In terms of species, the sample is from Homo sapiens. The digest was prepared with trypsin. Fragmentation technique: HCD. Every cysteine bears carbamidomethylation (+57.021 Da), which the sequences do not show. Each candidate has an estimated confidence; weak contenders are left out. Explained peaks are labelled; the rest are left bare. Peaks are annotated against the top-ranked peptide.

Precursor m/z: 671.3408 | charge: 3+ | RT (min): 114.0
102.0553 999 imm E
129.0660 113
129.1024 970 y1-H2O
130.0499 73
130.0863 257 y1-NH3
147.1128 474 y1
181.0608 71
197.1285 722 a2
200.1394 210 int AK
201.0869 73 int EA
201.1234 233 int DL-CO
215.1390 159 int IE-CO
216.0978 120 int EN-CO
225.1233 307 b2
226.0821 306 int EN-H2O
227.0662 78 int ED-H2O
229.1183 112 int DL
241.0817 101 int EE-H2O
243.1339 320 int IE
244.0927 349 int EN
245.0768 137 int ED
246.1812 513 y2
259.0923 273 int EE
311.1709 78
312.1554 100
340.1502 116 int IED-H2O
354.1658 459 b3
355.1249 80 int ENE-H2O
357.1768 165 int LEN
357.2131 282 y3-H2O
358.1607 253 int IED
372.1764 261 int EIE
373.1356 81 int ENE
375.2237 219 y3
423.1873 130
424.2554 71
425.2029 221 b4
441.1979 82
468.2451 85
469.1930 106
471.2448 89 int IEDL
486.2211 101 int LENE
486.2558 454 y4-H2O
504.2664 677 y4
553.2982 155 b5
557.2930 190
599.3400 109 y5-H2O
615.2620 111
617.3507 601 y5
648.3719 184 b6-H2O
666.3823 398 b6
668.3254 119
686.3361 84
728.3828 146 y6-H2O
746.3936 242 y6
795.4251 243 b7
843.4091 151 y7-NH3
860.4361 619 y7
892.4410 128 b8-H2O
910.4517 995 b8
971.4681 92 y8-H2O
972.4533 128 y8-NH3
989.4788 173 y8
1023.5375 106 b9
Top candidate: [Gln->pyro-Glu]-QIEAKIEDLENEIEEVK, firm
Formula: C87H142N20O34
Mass error: +0.4 ppm
Share of listed intensity explained: 91%
Cleavages seen: 15 of 16
Organism: Homo sapiens
Residues whose order the peaks leave open: Q1-I2